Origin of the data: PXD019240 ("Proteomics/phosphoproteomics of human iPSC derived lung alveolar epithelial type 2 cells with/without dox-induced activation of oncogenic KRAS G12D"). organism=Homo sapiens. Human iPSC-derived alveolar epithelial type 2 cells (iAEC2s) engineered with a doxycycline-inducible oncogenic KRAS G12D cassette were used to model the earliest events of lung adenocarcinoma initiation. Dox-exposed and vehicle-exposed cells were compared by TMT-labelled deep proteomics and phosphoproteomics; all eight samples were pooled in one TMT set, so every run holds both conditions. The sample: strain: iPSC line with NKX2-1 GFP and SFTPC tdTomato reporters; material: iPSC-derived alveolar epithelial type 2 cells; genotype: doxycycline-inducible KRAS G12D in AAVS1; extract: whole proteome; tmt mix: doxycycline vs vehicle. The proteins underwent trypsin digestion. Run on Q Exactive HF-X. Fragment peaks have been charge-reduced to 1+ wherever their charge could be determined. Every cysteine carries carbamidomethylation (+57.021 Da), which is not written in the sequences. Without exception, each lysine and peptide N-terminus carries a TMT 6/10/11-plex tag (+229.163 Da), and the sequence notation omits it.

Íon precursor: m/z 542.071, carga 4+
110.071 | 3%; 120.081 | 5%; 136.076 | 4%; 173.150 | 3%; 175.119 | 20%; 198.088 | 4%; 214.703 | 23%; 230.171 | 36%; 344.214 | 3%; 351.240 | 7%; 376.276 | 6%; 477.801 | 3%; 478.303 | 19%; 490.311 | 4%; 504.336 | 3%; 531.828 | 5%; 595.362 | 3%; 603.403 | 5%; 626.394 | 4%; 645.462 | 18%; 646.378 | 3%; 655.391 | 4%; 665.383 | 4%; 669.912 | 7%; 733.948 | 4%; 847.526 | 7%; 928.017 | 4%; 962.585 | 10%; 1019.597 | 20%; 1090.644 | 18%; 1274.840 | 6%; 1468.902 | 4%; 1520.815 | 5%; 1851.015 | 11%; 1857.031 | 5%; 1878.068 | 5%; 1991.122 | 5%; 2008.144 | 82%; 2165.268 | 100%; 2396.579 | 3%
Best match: NKFNQVESDKLR - 99%
Chemical formula: C87[13C]12H164N23[15N]3O27
Calculated monoisotopic mass: 2164.2573 Da
Protein match: Polypeptide N-acetylgalactosaminyltransferase 2 (GALNT2, Q10471)
Organism: Homo sapiens
Observed mass: 2164.255 Da
Stretches of unproven order: F3-N4, S8-D9
Assignments: 175.119 [y1], 645.462 [y3], 847.526 [y5], 344.214 [b1], 351.240 [b2²⁺], 962.585 [b4], 1090.644 [b5], 595.362 [b6²⁺], 1520.815 [b9], 1878.068 [b10], 2165.268 [prec], 120.081 [imm. F], 230.171 [whole tag]